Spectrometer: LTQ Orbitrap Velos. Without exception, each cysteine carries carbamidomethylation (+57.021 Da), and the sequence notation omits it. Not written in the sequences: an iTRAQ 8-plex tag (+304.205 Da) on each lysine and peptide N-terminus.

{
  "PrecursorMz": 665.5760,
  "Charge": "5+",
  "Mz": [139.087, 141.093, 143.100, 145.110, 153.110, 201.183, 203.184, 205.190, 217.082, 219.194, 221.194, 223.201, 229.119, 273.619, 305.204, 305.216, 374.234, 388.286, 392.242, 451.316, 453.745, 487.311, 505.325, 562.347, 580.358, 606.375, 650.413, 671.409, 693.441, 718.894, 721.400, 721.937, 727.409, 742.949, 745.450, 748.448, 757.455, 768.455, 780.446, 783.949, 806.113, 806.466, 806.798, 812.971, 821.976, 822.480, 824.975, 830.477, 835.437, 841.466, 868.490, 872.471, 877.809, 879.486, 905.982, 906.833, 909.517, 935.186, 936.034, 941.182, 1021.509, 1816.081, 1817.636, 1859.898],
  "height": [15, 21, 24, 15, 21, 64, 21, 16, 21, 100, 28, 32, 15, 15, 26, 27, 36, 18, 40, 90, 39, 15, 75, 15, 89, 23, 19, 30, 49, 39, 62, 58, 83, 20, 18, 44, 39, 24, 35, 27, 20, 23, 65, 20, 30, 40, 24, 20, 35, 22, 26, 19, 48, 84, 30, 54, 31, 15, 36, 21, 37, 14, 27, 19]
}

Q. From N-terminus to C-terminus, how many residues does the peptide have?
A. It has 19 residues.

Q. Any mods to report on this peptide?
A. Modifications to report: none.

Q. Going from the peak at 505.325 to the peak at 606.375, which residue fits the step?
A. Measured gap 101.050 versus residue mass 101.048: a match to threonine (T).

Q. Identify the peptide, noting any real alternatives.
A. SLTDNADKLDEATKSEIEK [99%]

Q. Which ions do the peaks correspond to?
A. int TD (217.082) | int LD (229.119) | whole tag (305.216) | b1 (392.242) | y1 (451.316) | b2-H2O (487.311) | b2 (505.325) | y2-H2O (562.347) | y2 (580.358) | b3 (606.375) | y6^2+ (671.409) | y3 (693.441) | b8-NH3^2+ (718.894) | b4 (721.400) | y7^2+ (721.937) | b8^2+ (727.409) | y8-H2O^2+ (748.448) | y8^2+ (757.455) | y12^3+ (768.455) | b9^2+ (783.949) | y13^3+ (806.798) | y9-H2O^2+ (812.971) | y9^2+ (821.976) | y4 (822.480) | y14^3+ (830.477) | b5 (835.437) | b10^2+ (841.466) | y15^3+ (868.490) | b16^3+ (877.809) | y10^2+ (879.486) | b11^2+ (905.982) | y16^3+ (906.833) | y5 (909.517) | y11^2+ (936.034) | b7 (1021.509)

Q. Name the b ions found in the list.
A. b1, b2, b3, b4, b5, b7, b8, b9, b10, b11 and b16.

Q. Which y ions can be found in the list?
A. y1, y2, y3, y4, y5, y6, y7, y8, y9, y10, y11, y12, y13, y14, y15 and y16.

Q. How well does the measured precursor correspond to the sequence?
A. Expected m/z 665.5781; deviation -3.2 ppm.

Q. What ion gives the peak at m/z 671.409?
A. For m/z 671.409, the assignment is y6^2+: the last 6 residues (KSEIEK), charge 2+.